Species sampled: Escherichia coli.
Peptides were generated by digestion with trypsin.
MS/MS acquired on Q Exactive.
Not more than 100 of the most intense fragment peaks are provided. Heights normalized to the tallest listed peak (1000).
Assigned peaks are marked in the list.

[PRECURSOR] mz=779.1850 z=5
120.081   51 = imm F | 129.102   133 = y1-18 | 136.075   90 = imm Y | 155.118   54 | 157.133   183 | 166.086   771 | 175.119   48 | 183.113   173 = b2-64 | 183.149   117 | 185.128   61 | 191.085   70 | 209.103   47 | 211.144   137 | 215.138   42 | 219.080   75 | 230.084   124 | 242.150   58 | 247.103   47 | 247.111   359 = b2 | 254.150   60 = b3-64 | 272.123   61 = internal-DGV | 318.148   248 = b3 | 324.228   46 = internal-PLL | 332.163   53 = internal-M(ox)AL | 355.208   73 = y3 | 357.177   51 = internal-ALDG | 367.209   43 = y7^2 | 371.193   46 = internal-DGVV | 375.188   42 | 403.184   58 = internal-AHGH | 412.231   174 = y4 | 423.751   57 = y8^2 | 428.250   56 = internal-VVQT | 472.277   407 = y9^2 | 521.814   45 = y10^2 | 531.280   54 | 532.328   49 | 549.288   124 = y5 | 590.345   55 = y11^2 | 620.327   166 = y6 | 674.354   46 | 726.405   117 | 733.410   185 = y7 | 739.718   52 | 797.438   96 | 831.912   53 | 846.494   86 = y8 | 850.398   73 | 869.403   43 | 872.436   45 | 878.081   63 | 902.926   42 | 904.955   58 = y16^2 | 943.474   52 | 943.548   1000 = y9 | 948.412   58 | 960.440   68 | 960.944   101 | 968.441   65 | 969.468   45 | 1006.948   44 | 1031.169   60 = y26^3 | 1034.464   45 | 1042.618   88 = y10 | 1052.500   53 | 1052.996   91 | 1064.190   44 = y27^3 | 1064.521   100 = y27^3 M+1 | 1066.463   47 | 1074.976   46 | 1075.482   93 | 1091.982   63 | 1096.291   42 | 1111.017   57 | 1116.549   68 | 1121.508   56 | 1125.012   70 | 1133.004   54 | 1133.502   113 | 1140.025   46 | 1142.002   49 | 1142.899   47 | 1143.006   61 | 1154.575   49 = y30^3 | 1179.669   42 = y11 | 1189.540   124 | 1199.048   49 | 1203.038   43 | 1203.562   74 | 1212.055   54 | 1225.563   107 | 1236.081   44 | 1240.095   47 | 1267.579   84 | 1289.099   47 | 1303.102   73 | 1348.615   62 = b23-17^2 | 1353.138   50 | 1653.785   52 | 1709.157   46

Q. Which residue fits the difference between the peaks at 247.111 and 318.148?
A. Gap: 71.037 | Match: alanine (A) | Residue mass: 71.037

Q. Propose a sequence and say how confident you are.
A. VM(ox)ALDGVVQTTERDEFIYHEMMTHVPLLAHGHAK (0.99)

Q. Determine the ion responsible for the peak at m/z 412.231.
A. It is y4 at m/z 412.231: the last 4 residues (GHAK), charge 1+.